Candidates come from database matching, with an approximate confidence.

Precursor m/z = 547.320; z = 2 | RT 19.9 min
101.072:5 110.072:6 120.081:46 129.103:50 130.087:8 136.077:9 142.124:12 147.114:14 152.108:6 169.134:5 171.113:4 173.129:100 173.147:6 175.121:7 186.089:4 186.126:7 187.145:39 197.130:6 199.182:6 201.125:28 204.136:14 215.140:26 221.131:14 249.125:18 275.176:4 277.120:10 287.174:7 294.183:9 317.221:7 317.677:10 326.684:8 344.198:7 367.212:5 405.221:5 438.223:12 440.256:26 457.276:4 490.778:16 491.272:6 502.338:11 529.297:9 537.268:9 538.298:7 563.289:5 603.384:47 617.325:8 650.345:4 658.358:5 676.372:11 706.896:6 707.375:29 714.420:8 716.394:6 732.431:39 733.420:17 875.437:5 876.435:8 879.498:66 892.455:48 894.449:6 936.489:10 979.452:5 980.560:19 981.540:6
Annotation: 147.114: y(1) +K, 204.136: y(2) +G, 317.221: y(3) +I, 502.338: y(5) +GK, 603.384: y(6) +T, 732.431: y(7) +E, 879.498: y(8) +F, 440.256: y(8)^2+, 980.560: y(9) +T, 490.778: y(9)^2+, 215.140: b(2) +LT, 129.103: y(1)-18, 130.087: y(1)-17, 186.126: y(2)-18, 714.420: y(7)-18, 197.130: b(2)-18, 344.198: b(3)-18, 187.145: a(2), 171.113: internal IG, 221.131: internal TF-28, 249.125: internal TF, 277.120: internal FE, 287.174: internal TGK, 120.081: imm. F
Matches:
#1 LTFETGKIGK (prob. 99%)
Modifications: none
Share of listed intensity explained: 53%
Bond coverage: 8 of 9
Taxon: Acididesulfobacillus acetoxydans
Neutral mass: 1092.625 Da

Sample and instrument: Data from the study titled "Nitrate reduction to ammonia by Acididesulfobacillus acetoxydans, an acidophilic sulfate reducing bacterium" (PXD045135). Source species: Acididesulfobacillus acetoxydans. Sample conditions: strain: DSM 29876; material: cells; medium: anoxic basal medium with glycerol and yeast extract; time: mid-exponential phase; treatment: nitrate as electron acceptor (20 mM nitrate). Protease: trypsin. Tandem mass spectra were obtained on Orbitrap Exploris 480 by means of HCD fragmentation.